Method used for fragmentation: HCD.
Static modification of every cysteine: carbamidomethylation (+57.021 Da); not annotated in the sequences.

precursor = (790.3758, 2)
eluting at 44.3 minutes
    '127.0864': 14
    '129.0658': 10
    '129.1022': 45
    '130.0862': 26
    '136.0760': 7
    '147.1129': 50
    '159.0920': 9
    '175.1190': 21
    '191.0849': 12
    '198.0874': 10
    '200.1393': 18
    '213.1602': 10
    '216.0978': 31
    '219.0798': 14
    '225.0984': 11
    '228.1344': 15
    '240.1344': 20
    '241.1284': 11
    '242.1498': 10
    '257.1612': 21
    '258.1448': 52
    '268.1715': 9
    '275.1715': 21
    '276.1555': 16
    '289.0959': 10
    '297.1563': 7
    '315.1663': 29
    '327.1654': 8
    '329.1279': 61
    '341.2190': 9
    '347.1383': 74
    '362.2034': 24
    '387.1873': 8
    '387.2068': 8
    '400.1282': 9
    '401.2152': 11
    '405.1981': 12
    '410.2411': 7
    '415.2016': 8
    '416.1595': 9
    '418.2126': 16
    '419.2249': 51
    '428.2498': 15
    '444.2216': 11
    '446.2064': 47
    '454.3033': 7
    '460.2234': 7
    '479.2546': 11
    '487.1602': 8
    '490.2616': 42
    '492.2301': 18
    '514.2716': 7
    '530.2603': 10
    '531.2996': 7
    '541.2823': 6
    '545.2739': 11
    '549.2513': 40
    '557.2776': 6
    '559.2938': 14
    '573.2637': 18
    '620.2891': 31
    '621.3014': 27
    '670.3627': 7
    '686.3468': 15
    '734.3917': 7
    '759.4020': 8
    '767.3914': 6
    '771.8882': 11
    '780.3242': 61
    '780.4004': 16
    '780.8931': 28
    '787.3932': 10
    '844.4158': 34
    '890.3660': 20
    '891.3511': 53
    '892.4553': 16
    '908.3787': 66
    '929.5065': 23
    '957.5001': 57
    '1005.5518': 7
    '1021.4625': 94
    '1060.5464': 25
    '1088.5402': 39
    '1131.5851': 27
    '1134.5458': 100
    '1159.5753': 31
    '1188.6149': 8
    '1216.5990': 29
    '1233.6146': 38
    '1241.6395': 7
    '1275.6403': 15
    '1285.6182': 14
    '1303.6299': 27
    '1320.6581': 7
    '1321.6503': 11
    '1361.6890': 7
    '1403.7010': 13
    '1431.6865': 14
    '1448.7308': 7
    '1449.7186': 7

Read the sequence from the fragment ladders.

Taking the precursor at m/z 790.3758 with its charge of 2+, we get a neutral mass of 1578.737 Da.

y ladder (C-terminus first), start = water + proton (19.018):
y1 147.1129: +128.0951 = K
y2 276.1555: +129.0426 = E
y3 405.1981: +129.0426 = E
y4 492.2301: +87.0320 = S
y5 549.2513: +57.0212 = G
y6 620.2891: +71.0378 = A
y7 780.3242: +160.0351 = C(+57.02)
y8 908.3787: +128.0545 = Q
y9 1021.4625: +113.0838 = L/I
y10 1134.5458: +113.0833 = L/I
y11 1233.6146: +99.0688 = V
Going from the last y ion to the whole peptide (MH+): 346.13 = perhaps C(+57.02) + W (order unknown)

Beginning at a proton (1.007), read the b ions from the N-terminus:
b2 219.0798: +218.0725 = perhaps A + M(+15.99), or M + S (order unknown)
b3 347.1383: +128.0585 = Q
b4 446.2064: +99.0681 = V
b5 559.2938: +113.0874 = L/I

That gives [218.0725 Da]QVLLQCAGSEEK; these steps do not settle the rest. L is written for L/I.

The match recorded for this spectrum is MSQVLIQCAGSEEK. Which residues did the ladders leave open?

218.0725 Da is MS, whose residues add up to 218.073.
Whole peptide: calculated 1578.738 Da, measured 1578.737.

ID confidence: confident, 99%
Explained peaks:
129.0658 → int(AG)
129.1022 → y1-H2O
130.0862 → y1-NH3
147.1129 → y1
191.0849 → a2
198.0874 → int(SQ-H2O)
200.1393 → int(QV-CO)
213.1602 → int(VL)
216.0978 → int(SQ)
219.0798 → b2
228.1344 → int(QV)
242.1498 → int(IQ)
258.1448 → y2-H2O
276.1555 → y2
289.0959 → int(QC)
297.1563 → int(SQV-H2O)
315.1663 → int(SQV)
329.1279 → b3-H2O
341.2190 → int(QVL)
347.1383 → b3
387.1873 → y3-H2O
405.1981 → y3
418.2126 → a4
428.2498 → int(SQVL)
446.2064 → b4
454.3033 → int(QVLI)
492.2301 → y4
531.2996 → a5
541.2823 → b5-H2O
549.2513 → y5
559.2938 → b5
620.2891 → y6
780.3242 → y7
890.3660 → y8-H2O
891.3511 → y8-NH3
908.3787 → y8
1021.4625 → y9
1134.5458 → y10
1216.5990 → y11-NH3
1233.6146 → y11
1431.6865 → y13-NH3